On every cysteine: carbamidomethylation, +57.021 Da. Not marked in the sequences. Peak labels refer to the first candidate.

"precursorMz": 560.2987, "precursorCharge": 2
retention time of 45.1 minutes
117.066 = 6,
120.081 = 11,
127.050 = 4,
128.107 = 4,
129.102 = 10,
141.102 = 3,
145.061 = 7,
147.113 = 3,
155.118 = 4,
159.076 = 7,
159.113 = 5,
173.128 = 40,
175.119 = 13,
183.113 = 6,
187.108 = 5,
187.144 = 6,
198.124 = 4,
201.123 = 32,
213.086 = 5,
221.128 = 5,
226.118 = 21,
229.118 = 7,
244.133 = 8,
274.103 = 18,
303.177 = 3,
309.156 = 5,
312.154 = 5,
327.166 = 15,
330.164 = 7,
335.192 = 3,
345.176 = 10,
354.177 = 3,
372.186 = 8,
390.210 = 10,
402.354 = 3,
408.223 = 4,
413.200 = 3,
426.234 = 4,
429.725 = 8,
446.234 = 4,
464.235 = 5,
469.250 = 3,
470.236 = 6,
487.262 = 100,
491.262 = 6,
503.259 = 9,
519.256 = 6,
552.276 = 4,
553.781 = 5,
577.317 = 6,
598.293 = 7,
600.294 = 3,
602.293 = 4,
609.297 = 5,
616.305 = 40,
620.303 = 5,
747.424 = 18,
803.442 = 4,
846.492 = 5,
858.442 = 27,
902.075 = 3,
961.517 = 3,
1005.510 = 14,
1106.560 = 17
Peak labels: y1-H2O (129.102), y1 (147.113), b2 (159.076), b3 (274.103), y3 (335.192), y4 (464.235), y5 (577.317), y7 (747.424), y8 (846.492), y9 (961.517)
First choice: TGDVGILESTK
Match confidence: probable, 90%
Modifications: none; Elemental formula: C47H82N12O19; Calculated monoisotopic mass: 1118.5819 Da; Precursor mass error: +0.8 ppm; Intensity explained: 12%; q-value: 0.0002; Measured neutral mass: 1118.583 Da; Stretches of unproven order: T1-G2, G5-I6, S9-T10

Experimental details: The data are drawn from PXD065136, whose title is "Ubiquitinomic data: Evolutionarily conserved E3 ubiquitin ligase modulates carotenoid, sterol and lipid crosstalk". The biological material was derived from Phaffia rhodozyma. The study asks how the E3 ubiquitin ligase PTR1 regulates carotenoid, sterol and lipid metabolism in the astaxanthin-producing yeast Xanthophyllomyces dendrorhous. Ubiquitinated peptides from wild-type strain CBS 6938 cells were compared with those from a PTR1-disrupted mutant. Recorded for this sample: strain: CBS 6938; genotype: wild type; material: cells; time: 12 h culture; extract: K-ε-GG ubiquitin remnant peptide enrichment. Digestion: trypsin. Measured on Q Exactive HF-X (HCD).